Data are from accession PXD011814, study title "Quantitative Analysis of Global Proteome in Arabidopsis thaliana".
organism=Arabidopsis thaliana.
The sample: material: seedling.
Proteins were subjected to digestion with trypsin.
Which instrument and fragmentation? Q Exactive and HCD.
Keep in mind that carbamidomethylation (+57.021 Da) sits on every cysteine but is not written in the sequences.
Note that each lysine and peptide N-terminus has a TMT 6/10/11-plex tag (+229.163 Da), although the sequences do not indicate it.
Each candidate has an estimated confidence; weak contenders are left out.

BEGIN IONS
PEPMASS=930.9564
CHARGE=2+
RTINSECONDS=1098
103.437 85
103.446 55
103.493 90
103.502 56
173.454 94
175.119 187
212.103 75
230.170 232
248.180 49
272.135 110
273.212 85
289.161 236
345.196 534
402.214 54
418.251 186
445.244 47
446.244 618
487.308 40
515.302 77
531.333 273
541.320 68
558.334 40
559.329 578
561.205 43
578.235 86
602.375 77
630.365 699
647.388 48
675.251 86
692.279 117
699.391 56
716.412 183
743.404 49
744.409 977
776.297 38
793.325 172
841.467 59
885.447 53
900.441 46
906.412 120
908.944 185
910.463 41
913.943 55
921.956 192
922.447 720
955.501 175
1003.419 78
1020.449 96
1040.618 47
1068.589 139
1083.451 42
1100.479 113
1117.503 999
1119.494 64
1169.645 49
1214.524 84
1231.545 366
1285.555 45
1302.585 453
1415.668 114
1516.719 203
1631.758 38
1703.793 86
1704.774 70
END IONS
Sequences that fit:
- DTIANPNLTNCENR [near certain, 99%]
Modified residues: only the fixed ones
Calculated mass: 1859.8999 Da
Error: -0.9 ppm
Explained intensity: 85%
Cleavages seen: 12 of 13
Interpreted peaks:
m/z 175.119: y1
m/z 212.103: int. NP
m/z 230.170: intact tag
m/z 272.135: y2-NH3
m/z 289.161: y2
m/z 345.196: b1
m/z 418.251: a2
m/z 446.244: b2
m/z 531.333: a3
m/z 541.320: b3-H2O
m/z 559.329: b3
m/z 561.205: y4-NH3
m/z 578.235: y4
m/z 602.375: a4
m/z 630.365: b4
m/z 675.251: y5-NH3
m/z 692.279: y5
m/z 716.412: a5
m/z 744.409: b5
m/z 776.297: y6-NH3
m/z 793.325: y6
m/z 841.467: b6
m/z 906.412: y7
m/z 921.956: precursor-H2O 2+
m/z 922.447: precursor-NH3 2+
m/z 955.501: b7
m/z 1003.419: y8-NH3
m/z 1020.449: y8
m/z 1068.589: b8
m/z 1100.479: y9-NH3
m/z 1117.503: y9
m/z 1169.645: b9
m/z 1214.524: y10-NH3
m/z 1231.545: y10
m/z 1285.555: y11-NH3
m/z 1302.585: y11
m/z 1415.668: y12
m/z 1516.719: y13